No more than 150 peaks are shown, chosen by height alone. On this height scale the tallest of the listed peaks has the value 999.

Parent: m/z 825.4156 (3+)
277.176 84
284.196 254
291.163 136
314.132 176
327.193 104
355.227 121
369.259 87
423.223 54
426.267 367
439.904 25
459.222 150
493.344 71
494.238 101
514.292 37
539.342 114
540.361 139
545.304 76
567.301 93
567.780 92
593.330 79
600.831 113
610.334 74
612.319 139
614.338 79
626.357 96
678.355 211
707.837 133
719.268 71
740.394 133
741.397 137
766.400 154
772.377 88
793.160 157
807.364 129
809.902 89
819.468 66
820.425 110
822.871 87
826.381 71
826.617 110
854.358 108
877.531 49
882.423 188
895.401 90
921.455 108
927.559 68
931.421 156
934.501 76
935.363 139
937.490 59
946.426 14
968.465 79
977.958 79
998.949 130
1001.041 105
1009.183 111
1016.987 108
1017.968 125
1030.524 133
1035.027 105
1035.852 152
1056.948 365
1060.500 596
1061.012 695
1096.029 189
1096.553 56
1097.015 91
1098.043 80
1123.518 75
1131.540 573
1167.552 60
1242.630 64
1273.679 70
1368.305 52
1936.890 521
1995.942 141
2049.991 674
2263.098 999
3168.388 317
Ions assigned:
y3 +EFK 423.22
y5 +AV 593.33
y6 +F 740.39
y15(2+) 882.42
y19(2+) 1060.50
y20(2+) +A 1096.03
y21(2+) +A 1131.54
b3 +VLA 284.20
b4 +A 355.23
b5 +A 426.27
y16-17(2+) 931.42
b13-17(2+) 600.83
ID: VLAAALGDLHAANQMEEFAVEFK (good, 90%)
Modifications: none
Precursor error: -2.5 ppm
Explained intensity: 23%
Backbone bonds with an ion: 8 of 22
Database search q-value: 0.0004
Protein: Dynein axonemal heavy chain 3 (Dnah3, Q8BW94)
Species: Mus musculus
Precursor neutral mass: 2473.225 Da
Order not fixed by the main ion series: V1-L2, L6-D8, L9-E17, A19-V20, E21-K23

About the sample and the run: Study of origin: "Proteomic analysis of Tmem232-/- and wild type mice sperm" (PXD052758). The sample analysed here came from Mus musculus. Conditions of this sample: material: sperm from caudal epididymis; time: 8 weeks old; multiplexed genotypes: Tmem232 knockout and wild type. Proteins were proteolysed with trypsin. Spectra were acquired on timsTOF Pro. Where isotope peaks gave a fragment's charge, it was converted to its singly charged m/z.